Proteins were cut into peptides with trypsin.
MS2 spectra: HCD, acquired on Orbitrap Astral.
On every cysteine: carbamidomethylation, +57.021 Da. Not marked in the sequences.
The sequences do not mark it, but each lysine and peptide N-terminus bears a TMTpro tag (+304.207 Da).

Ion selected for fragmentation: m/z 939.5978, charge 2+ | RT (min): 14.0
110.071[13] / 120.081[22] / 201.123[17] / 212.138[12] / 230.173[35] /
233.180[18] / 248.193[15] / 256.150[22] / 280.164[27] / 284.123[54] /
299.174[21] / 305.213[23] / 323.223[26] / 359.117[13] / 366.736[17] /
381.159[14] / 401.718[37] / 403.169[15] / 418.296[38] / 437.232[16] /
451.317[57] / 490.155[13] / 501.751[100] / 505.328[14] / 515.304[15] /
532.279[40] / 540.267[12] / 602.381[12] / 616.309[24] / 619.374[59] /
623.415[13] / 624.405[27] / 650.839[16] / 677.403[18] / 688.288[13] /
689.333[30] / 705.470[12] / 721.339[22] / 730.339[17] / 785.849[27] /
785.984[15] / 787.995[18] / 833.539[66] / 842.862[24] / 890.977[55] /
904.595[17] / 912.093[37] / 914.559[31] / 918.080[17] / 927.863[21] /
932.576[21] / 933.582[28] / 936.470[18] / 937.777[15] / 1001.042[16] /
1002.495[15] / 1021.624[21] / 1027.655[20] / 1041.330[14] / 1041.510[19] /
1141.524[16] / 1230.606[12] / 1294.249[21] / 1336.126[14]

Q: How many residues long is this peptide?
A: Residues: 12.

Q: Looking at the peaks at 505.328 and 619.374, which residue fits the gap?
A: Observed difference: 114.046. Matching residue: asparagine (N). Residue mass: 114.043.

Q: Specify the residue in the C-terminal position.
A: It is lysine (K).

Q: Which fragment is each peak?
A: 451.317 y1, 833.539 y5, 418.296 b1, 505.328 b2, 619.374 b3, 932.576 b6, 914.559 b6-H2O, 1027.655 b7-H2O, 305.213 intact tag

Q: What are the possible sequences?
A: {"ISNILSLPITAK": "99%"}

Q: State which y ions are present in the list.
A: y1 and y5.

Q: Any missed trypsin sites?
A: The peptide contains none.

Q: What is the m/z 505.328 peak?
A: The ion observed at m/z 505.328 is b2. It represents the first 2 residues (IS), charge 1+.

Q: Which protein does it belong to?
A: Tenascin-R (TNR, Q92752), residues 399 to 410.